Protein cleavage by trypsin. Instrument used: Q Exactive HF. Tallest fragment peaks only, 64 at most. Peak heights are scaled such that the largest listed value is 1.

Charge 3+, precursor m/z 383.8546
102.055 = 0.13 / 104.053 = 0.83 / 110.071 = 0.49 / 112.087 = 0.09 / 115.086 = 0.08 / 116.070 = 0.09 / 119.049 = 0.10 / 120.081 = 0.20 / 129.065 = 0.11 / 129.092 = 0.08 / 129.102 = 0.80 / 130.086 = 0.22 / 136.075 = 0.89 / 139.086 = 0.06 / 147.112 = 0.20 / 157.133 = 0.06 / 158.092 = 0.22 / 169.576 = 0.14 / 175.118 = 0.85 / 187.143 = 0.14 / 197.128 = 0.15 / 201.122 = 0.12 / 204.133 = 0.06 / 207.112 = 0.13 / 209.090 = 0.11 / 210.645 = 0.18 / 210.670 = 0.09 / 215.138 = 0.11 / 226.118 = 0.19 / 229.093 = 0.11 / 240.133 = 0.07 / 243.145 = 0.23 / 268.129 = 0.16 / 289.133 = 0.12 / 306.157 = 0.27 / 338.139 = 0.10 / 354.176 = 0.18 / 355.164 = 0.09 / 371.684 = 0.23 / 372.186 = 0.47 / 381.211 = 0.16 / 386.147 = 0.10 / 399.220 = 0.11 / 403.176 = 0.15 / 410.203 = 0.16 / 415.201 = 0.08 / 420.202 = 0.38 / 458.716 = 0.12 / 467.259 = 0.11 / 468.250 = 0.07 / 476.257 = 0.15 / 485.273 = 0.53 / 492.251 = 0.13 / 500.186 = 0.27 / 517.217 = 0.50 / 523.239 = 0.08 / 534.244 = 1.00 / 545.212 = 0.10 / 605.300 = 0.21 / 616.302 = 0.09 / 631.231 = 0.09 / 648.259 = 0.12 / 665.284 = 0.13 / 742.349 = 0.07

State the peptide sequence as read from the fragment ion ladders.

Precursor m/z = 383.8546, charge = 3+, neutral mass = 1148.542 Da.

y series read C-terminus first; origin at water plus a proton (19.018):
y1 175.118: +156.100 = R
y2 306.157: +131.039 = M
y3 420.202: +114.045 = N
y4 534.244: +114.042 = N
y5 665.284: +131.040 = M
What remains between the final y ion and the whole peptide (MH+)? 484.27 = a gap, left open

The b ladder begins at 1.007 (a proton) and is read from the N-terminus:
b2 243.145: +242.138 = tentatively E + L/I, or K + N, order unknown
b3 372.186: +129.041 = E
b4 485.273: +113.087 = L/I
b5 616.302: +131.029 = M

The steps fix <gap 242.138>ELMNNMR, where a mass stands for residues that they leave open. Any L could be I.

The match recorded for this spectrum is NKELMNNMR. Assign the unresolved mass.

NK weighs 242.138, for the gap of 242.138.
The peptide's calculated mass is 1148.543 Da.

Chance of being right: 0.99
Fragment ions: 102.055 Imm-E; 104.053 Imm-M; 112.087 Imm-R-NH3; 158.092 y1-NH3; 175.118 y1; 226.118 b2-NH3; 229.093 internal NN; 243.145 b2; 289.133 y2-NH3; 306.157 y2; 354.176 b3-H2O; 355.164 b3-NH3; 372.186 b3; 403.176 y3-NH3; 420.202 y3; 467.259 b4-H2O; 468.250 b4-NH3; 485.273 b4; 517.217 y4-NH3; 534.244 y4; 616.302 b5; 648.259 y5-NH3; 665.284 y5